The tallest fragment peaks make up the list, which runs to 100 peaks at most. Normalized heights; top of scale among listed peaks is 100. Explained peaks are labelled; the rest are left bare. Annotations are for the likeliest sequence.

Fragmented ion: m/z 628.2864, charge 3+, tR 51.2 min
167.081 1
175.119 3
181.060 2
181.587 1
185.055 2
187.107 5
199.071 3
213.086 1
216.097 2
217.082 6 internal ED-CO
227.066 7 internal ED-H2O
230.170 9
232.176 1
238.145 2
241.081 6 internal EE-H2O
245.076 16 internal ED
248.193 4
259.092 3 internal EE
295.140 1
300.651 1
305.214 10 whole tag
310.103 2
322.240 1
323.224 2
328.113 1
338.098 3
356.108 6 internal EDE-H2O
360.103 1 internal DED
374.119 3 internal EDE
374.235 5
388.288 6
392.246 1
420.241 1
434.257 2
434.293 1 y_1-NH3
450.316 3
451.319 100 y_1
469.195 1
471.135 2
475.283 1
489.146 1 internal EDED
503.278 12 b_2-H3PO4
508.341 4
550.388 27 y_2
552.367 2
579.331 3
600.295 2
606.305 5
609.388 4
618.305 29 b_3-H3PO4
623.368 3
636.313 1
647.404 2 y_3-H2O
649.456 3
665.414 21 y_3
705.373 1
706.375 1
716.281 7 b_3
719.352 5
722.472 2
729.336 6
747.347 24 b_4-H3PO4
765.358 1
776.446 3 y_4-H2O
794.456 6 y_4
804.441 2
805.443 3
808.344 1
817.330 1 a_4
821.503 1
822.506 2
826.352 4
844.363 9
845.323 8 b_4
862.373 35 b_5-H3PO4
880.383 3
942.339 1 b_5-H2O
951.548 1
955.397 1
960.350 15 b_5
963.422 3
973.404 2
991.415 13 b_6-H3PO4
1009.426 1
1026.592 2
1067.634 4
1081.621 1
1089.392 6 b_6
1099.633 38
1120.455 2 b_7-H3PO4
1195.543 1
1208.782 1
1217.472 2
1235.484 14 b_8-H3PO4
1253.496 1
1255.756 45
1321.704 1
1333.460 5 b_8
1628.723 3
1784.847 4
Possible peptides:
- (+304.21)-S(+79.97)EDEDEEDVK(+304.21) | firm, 99%
PTMs: a TMTpro tag on the N-terminus, phosphorylation on S1 and a TMTpro tag on K10
Chemical formula: C62[13C]14H122N13[15N]4O35P
Bond coverage: 7 of 9
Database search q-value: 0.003
Protein: Nucleophosmin (Npm1, Q61937)
Residues: 125-134
Cleavage: one end was not made by the enzyme
Order not fixed by the main ion series: S1-D3

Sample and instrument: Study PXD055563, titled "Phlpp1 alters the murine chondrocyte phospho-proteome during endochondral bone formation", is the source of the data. Sample organism: Mus musculus. Experimental condition: material: chondrocytes; extract: phosphopeptide enriched (Fe-NTA); fraction: 08. Proteins were cut into peptides with trypsin. Analysis was carried out on Orbitrap Fusion Lumos.